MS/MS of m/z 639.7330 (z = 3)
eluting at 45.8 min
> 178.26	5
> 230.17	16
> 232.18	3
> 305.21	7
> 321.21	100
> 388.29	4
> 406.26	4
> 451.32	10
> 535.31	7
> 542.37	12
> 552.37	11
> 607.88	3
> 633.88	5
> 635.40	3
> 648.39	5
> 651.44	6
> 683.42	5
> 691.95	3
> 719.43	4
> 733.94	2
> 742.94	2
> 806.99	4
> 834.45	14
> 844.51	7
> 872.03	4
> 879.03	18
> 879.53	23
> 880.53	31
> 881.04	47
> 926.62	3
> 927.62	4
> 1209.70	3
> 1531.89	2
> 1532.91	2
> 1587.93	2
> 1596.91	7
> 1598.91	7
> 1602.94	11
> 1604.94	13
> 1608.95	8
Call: (+304.21)-TELADK(+304.21)VTK(+304.21)
Chance of being right: 0.99
Other candidates: none in contention
Modifications: a TMTpro tag on the N-terminus, a TMTpro tag on K6 and a TMTpro tag on K9
Elemental formula: C67[13C]21H152N14[15N]6O25
Mass error: +0.4 ppm
Explained intensity: 23%
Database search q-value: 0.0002
Order taken from the database: none
Fragment annotation: {"305.21": "tag ion", "406.26": "b1", "451.32": "y1", "535.31": "b2", "542.37": "y4^2+", "552.37": "y2", "633.88": "b6^2+", "635.40": "y6^2+", "648.39": "b3", "651.44": "y3", "683.42": "b7^2+", "691.95": "y7^2+", "719.43": "b4", "733.94": "b8^2+", "834.45": "b5"}

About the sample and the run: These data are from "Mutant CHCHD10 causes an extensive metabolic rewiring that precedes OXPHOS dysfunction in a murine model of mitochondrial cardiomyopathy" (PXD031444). Source organism: Mus musculus. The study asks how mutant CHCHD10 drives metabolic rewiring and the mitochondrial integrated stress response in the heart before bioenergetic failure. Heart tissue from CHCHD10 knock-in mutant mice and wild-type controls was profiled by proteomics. Recorded for this sample: material: heart. The digest was prepared with trypsin. Acquired on Orbitrap Fusion Lumos with HCD.